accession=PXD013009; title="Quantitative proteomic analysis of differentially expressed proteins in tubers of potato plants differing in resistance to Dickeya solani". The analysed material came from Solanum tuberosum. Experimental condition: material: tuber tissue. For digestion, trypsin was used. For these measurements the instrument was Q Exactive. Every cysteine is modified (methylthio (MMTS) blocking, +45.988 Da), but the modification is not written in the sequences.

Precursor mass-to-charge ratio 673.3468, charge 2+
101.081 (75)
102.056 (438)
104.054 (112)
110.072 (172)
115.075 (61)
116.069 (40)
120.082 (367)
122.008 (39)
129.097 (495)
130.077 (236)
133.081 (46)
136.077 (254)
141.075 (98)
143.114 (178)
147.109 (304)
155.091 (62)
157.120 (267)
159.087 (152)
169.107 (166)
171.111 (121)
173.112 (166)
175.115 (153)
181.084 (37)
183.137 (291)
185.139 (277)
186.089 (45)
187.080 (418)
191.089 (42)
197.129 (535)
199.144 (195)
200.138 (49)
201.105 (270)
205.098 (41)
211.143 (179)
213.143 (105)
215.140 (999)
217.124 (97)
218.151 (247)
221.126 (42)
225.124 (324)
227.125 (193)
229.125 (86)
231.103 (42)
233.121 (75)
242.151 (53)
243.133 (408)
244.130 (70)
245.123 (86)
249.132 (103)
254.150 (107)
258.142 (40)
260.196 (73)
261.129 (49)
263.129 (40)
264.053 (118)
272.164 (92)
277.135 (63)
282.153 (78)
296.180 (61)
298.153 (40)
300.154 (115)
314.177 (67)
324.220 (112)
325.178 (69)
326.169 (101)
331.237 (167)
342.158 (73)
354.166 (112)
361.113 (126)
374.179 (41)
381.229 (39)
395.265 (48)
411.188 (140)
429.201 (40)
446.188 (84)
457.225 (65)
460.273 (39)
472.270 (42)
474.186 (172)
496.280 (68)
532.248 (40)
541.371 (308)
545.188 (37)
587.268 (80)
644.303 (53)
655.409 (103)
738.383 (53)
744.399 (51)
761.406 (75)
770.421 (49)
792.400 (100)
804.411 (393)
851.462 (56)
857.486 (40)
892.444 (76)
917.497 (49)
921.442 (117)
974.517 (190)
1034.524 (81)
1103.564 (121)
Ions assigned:
218.151 → y2 +AK
331.237 → y3 +I
541.371 → y5 +PI
655.409 → y6 +N
804.411 → y7 +C
917.497 → y8 +I
974.517 → y9 +G
1103.564 → y10 +E
243.133 → b2 +EL
429.201 → b4 +EG
200.138 → y2-H2O
225.124 → b2-H2O
354.166 → b3-H2O
411.188 → b4-H2O
102.056 → a1
215.140 → a2
300.154 → int LEG
395.265 → int PIIA
474.186 → int ICNP
Match: ELEGICNPIIAK
Confidence: almost certain, 99%
Modified residues: only the fixed ones | Molecular formula: C58H100N14O18S2 | Bonds covered: 8 of 11 | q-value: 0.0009 | Residues the ladder does not order: E1-L2, P8-I9, A11-K12